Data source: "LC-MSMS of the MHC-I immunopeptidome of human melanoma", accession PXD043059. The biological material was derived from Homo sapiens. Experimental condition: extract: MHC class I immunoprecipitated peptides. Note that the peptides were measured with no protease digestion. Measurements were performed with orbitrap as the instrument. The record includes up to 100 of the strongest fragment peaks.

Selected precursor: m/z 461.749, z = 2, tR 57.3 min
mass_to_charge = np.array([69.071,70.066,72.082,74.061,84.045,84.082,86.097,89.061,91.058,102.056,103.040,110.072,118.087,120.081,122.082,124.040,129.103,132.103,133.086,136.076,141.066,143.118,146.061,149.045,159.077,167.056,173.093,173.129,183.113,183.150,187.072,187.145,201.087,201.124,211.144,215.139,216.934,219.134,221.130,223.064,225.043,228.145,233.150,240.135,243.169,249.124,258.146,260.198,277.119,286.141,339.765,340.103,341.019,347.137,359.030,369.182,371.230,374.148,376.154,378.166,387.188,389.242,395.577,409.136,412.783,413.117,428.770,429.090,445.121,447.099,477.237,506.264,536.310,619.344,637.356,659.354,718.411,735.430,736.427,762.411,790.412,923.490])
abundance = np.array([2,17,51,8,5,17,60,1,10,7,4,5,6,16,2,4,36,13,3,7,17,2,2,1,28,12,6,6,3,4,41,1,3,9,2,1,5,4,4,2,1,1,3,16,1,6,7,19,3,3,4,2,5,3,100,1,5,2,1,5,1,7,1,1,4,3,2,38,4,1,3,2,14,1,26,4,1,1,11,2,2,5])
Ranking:
#1 GEVTFEKI, 99%
Theoretical neutral mass: 921.4807 Da
Share of listed intensity explained: 51%
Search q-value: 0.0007
From protein: Beta-adrenergic receptor kinase 1 (GRK2, P25098)
Taxon: Homo sapiens
Neutral mass: 921.483 Da
Order not fixed by the main ion series: G1-E2
Fragment ions:
132.10 → y(1)
260.20 → y(2)
389.24 → y(3)
536.31 → y(4)
637.36 → y(5)
736.43 → y(6)
187.07 → b(2)
286.14 → b(3)
387.19 → b(4)
243.17 → y(2)-NH3
371.23 → y(3)-H2O
619.34 → y(5)-H2O
718.41 → y(6)-H2O
369.18 → b(4)-H2O
159.08 → a(2)
258.15 → a(3)
173.13 → int(VT-CO)
183.11 → int(VT-H2O)
201.12 → int(VT)
221.13 → int(TF-CO)
249.12 → int(TF)
277.12 → int(FE)
378.17 → int(TFE)
477.24 → int(EVTF)
506.26 → int(TFEK)
72.08 → imm(V)
74.06 → imm(T)
84.05 → imm(E-H2O)
84.08 → imm(K-NH3)
86.10 → imm(L/I)
102.06 → imm(E)
120.08 → imm(F)